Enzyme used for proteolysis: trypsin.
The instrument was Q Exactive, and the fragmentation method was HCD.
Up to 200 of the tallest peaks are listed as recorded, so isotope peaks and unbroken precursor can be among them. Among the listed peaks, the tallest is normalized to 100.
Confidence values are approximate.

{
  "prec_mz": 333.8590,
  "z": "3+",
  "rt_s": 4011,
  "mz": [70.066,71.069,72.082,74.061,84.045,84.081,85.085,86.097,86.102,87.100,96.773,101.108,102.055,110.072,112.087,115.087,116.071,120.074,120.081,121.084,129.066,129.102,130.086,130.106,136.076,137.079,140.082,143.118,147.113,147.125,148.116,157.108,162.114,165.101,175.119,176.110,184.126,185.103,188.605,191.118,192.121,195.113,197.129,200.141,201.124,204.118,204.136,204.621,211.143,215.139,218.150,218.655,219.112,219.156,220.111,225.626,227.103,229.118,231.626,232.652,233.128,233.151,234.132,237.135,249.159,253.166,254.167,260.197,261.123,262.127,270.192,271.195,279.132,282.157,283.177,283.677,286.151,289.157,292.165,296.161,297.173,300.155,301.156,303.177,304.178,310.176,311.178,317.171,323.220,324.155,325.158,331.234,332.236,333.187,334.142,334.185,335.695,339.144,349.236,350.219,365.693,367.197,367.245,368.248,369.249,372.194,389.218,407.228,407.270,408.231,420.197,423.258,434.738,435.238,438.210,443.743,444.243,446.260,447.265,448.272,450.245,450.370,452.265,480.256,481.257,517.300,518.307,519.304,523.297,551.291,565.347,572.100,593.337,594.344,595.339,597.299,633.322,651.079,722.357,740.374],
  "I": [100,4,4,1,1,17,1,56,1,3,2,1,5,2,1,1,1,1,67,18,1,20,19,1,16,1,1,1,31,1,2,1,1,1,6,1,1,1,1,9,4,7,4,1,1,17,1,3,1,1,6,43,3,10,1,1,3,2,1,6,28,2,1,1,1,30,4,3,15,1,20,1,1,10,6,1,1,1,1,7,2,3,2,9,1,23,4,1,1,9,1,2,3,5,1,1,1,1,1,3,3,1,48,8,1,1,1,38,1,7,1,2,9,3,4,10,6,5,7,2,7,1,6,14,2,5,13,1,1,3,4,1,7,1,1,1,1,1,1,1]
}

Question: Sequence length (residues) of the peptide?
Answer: Peptide length = 8 residues.

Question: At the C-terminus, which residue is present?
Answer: K (lysine).

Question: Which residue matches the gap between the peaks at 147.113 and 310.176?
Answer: The residue mass of tyrosine (Y) is 163.063, which matches the gap of 163.063.

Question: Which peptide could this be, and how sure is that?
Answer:
1) IRPPEPYK: confident

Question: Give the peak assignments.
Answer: 70.066 -> imm P; 71.069 -> imm P isotope; 74.061 -> y(1) 2+; 84.045 -> imm E-H2O; 84.081 -> imm K-NH3; 85.085 -> imm K-NH3 isotope; 86.097 -> imm L/I; 87.100 -> imm L/I isotope; 101.108 -> imm K; 102.055 -> imm E; 112.087 -> imm R-NH3; 129.102 -> y(1)-H2O; 130.086 -> y(1)-NH3; 130.106 -> y(1)-H2O isotope; 136.076 -> imm Y; 137.079 -> imm Y isotope; 147.113 -> y(1); 148.116 -> y(1) isotope; 175.119 -> b(3)-H2O 2+; 184.126 -> b(3) 2+; 195.113 -> int. PP; 204.118 -> y(3) 2+; 204.621 -> y(3) 2+ isotope; 227.103 -> int. PE; 232.652 -> b(4) 2+; 233.128 -> int. PY-CO; 233.151 -> b(4) 2+ isotope; 234.132 -> int. PY-CO isotope; 253.166 -> b(2)-NH3; 254.167 -> b(2)-NH3 isotope; 261.123 -> int. PY; 262.127 -> int. PY isotope; 270.192 -> b(2); 271.195 -> b(2) isotope; 292.165 -> y(2)-H2O; 297.173 -> b(5) 2+; 310.176 -> y(2); 311.178 -> y(2) isotope; 324.155 -> int. PPE; 325.158 -> int. PPE isotope; 349.236 -> b(3)-H2O; 350.219 -> b(3)-NH3; 365.693 -> y(6) 2+; 367.245 -> b(3); 368.248 -> b(3) isotope; 369.249 -> b(3) 2nd isotope; 389.218 -> y(3)-H2O; 407.228 -> y(3); 408.231 -> y(3) isotope; 434.738 -> y(7)-H2O 2+; 435.238 -> y(7)-H2O 2+ isotope; 443.743 -> y(7) 2+; 444.243 -> y(7) 2+ isotope; 447.265 -> b(4)-NH3; 448.272 -> b(4)-NH3 isotope; 480.256 -> int. RPPE; 481.257 -> int. RPPE isotope; 565.347 -> a(5); 593.337 -> b(5); 594.344 -> b(5) isotope; 633.322 -> y(5)

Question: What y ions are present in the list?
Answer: y1, y2, y3, y5, y6 and y7.

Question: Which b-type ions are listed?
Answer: b2, b3, b4 and b5.

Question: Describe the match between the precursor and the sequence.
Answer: Referenced to the computed m/z of 333.8589, the error is +0.3 ppm.

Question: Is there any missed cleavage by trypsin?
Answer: Zero missed sites.